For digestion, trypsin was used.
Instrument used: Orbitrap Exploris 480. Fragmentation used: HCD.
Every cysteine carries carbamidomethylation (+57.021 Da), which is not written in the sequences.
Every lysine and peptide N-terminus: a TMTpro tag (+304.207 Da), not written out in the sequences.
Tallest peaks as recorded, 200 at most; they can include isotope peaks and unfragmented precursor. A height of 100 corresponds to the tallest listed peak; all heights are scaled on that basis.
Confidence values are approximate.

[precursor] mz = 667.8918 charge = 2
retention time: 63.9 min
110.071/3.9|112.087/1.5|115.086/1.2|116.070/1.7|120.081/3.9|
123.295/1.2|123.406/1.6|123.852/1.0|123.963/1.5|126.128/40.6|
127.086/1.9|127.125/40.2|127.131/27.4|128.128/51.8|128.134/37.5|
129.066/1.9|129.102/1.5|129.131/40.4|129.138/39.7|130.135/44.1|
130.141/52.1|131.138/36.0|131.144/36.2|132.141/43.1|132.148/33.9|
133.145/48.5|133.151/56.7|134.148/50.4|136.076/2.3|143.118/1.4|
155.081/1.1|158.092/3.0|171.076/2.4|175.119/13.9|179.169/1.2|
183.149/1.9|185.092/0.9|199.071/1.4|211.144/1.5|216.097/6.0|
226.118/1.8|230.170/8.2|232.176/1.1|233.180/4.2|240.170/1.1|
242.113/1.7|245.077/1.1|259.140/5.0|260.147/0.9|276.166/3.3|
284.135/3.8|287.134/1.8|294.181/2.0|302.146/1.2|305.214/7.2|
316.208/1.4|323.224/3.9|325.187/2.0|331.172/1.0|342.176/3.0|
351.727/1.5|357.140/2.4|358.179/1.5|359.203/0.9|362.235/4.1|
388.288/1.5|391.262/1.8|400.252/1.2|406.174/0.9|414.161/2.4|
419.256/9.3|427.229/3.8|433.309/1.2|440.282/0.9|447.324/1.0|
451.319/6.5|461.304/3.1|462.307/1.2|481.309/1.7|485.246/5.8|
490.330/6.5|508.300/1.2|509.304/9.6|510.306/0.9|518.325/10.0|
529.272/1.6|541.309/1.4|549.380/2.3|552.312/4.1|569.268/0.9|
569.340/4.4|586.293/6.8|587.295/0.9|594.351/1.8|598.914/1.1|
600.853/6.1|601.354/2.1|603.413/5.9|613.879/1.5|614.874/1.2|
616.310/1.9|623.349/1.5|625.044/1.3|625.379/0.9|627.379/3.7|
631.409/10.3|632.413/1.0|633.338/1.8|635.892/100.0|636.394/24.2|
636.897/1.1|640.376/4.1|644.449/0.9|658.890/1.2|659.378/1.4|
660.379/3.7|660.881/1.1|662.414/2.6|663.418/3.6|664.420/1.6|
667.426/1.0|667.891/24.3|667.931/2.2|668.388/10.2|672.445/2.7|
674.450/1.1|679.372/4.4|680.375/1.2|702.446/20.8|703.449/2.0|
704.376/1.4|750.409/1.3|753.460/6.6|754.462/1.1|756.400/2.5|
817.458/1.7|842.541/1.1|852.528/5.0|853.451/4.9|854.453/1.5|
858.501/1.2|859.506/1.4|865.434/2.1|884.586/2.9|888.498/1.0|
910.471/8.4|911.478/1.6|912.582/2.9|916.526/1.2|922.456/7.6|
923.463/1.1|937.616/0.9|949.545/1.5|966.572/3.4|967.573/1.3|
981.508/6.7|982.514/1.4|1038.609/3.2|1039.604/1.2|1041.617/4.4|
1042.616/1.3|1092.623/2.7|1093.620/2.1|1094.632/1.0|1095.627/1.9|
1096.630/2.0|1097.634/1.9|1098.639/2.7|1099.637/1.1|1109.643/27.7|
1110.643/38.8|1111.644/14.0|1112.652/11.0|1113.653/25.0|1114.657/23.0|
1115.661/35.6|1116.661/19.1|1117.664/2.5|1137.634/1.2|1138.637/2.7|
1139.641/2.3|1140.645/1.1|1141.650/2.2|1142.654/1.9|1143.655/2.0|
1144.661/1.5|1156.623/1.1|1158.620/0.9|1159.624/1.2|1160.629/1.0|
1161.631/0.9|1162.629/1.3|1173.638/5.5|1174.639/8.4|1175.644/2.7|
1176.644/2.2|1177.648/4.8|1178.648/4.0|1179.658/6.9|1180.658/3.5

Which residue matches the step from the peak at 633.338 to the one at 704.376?
Difference 71.038, in line with alanine (A) (residue mass 71.037).

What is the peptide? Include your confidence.
NVIAPLM[Oxidation]TR
Match confidence: 99%

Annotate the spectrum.
immonium R-NH3 (112.087); reporter (126.128); reporter (127.125); reporter (127.131); reporter (128.128); reporter (128.134); reporter (129.131); reporter (129.138); reporter (130.135); reporter (130.141); reporter (131.138); reporter (131.144); reporter (132.141); reporter (132.148); reporter (133.145); reporter (133.151); reporter (134.148); y1-NH3 (158.092); y1 (175.119); y2-NH3 (259.140); y2 (276.166); intact tag (305.214); y3-CH4SO (359.203); a1 (391.262); y3-NH3 (406.174); b1 (419.256); a2 (490.330); b2 (518.325); y5-CH4SO (569.340); a3 (603.413); y5-NH3 (616.310); b3 (631.409); b3 M+1 (632.413); y5 (633.338); p-CH4SO++ (635.892); p-CH4SO++ M+1 (636.394); p-CH4SO++ M+2 (636.897); y6-CH4SO (640.376); p-H2O++ (658.890); p-NH3++ (659.378); p++ (667.891); p++ M+1 (668.388); a4 (674.450); b4 (702.446); b4 M+1 (703.449); y6 (704.376); y7-CH4SO (753.460); y7-CH4SO M+1 (754.462); y7 (817.458); y8-CH4SO (852.528); a6 (884.586); b6 (912.582); y8 (916.526)